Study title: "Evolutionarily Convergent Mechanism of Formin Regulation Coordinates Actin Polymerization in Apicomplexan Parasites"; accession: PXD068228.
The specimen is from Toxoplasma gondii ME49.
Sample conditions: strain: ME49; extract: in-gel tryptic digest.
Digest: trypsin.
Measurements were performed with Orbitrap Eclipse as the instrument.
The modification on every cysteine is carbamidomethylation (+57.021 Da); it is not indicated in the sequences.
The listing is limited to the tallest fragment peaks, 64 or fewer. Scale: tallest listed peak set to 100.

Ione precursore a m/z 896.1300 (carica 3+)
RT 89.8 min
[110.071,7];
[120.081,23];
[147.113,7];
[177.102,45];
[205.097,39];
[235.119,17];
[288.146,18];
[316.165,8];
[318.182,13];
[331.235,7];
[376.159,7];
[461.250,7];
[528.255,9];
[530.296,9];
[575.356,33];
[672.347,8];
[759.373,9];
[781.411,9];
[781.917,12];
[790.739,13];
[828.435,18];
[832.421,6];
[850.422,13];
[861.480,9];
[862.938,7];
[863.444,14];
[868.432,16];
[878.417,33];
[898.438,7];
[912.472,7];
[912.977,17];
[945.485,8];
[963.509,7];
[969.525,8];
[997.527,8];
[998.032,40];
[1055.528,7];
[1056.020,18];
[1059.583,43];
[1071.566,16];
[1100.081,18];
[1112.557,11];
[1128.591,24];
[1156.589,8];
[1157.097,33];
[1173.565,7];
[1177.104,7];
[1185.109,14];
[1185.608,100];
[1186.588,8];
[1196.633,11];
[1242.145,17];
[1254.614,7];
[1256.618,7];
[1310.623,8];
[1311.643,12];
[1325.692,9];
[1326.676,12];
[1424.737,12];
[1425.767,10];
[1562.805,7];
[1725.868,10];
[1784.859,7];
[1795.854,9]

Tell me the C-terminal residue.
Lysine (K).

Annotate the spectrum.
147.113 -> y1 +K, 331.235 -> y3 +AL, 575.356 -> y5 +PF, 861.480 -> y8 +TGQ, 1059.583 -> y10 +PT, 530.296 -> y10²⁺, 1196.633 -> y11 +H, 1325.692 -> y12 +E, 1424.737 -> y13 +V, 781.411 -> y14²⁺ +H, 912.472 -> y16²⁺ +VY, 997.527 -> y18²⁺ +GL, 1156.589 -> y22²⁺, 1185.109 -> y23²⁺ +G, 205.097 -> b2 +GF, 318.182 -> b3 +L, 863.444 -> b10, 862.938 -> b17²⁺, 528.255 -> b7-H2O, 672.347 -> b14-H2O²⁺, 177.102 -> a2, 316.165 -> internal-PFA, 110.071 -> immonium H, 120.081 -> immonium F, 781.917 -> y14²⁺ M+1

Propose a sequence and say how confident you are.
GFLGGGGFGLVYHVEHPTTGQPFALK (confident)